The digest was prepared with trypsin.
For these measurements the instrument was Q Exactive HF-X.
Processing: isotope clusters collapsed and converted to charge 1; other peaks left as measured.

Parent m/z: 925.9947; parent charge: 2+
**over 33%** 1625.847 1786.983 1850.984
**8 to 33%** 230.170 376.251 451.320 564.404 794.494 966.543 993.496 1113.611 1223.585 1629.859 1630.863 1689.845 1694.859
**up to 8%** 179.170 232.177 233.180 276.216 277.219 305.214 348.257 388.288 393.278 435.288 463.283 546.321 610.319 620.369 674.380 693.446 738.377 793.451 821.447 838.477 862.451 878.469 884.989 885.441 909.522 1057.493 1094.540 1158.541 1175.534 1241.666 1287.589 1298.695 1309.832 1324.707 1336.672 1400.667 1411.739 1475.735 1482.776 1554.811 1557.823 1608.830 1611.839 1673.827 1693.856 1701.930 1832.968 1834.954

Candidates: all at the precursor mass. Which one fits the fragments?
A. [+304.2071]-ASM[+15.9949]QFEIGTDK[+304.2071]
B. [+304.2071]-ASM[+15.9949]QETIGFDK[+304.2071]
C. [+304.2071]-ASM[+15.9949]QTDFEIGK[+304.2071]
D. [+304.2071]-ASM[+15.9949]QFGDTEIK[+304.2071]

Candidate D.

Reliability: very high
Annotation: prec+ = 1850.98, y1+ = 451.32, y4+ = 794.49, b1+ = 376.25, b7-CH4SO+ = 993.50, y2+ = 564.40, y6+ = 966.54, y7+ = 1113.61, b9-CH4SO+ = 1223.59, cleaved tag = 305.21, b7+ = 1057.49, b10-CH4SO+ = 1336.67, b4-CH4SO+ = 674.38, y10-CH4SO+ = 1411.74, b2+ = 463.28, y3+ = 693.45, b5-CH4SO+ = 821.45, b9+ = 1287.59, a1+ = 348.26, b4+ = 738.38, b3-CH4SO+ = 546.32, b10+ = 1400.67, y5+ = 909.52, b5+ = 885.44, y9-CH4SO+ = 1324.71, a2+ = 435.29, b3+ = 610.32, y8+ = 1241.67, b8-CH4SO+ = 1094.54, b6-CH4SO+ = 878.47, y10+ = 1475.74, b8+ = 1158.54